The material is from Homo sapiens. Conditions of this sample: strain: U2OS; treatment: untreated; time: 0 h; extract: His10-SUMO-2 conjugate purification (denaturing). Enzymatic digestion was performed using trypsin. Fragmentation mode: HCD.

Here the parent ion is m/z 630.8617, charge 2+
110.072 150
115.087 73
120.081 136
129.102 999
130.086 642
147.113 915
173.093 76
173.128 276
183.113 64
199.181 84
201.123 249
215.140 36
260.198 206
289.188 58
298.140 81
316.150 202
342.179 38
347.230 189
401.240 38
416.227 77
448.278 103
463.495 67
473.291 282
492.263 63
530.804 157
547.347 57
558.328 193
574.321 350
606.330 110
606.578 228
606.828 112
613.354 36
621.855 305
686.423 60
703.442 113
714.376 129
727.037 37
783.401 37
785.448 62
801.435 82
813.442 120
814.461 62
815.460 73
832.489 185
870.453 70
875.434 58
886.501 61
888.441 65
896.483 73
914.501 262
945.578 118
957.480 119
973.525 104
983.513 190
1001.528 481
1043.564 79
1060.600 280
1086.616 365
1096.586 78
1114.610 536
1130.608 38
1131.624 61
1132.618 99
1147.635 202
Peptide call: LSDLERVTSLK (firm, 99%)
PTMs: none
Elemental formula: C54H97N15O19
Mass error: +0.3 ppm
Intensity explained: 79%
Residues whose order the peaks leave open: none
Peak identities:
m/z 129.10: y1-H2O
m/z 130.09: y1-NH3
m/z 147.11: y1
m/z 173.13: a2
m/z 183.11: b2-H2O
m/z 201.12: b2
m/z 260.20: y2
m/z 298.14: b3-H2O
m/z 316.15: b3
m/z 347.23: y3
m/z 401.24: int. VTSL
m/z 448.28: y4
m/z 473.29: y8^2
m/z 492.26: b9-H2O^2
m/z 530.80: y9^2
m/z 547.35: y5
m/z 574.32: y10^2
m/z 621.86: prec-H2O^2
m/z 686.42: y6-NH3
m/z 703.44: y6
m/z 714.38: b6
m/z 785.45: a7
m/z 813.44: b7
m/z 815.46: y7-NH3
m/z 832.49: y7
m/z 886.50: a8
m/z 896.48: b8-H2O
m/z 914.50: b8
m/z 945.58: y8
m/z 983.51: b9-H2O
m/z 1001.53: b9
m/z 1043.56: y9-NH3
m/z 1060.60: y9
m/z 1086.62: a10
m/z 1114.61: b10
m/z 1130.61: y10-NH3
m/z 1147.64: y10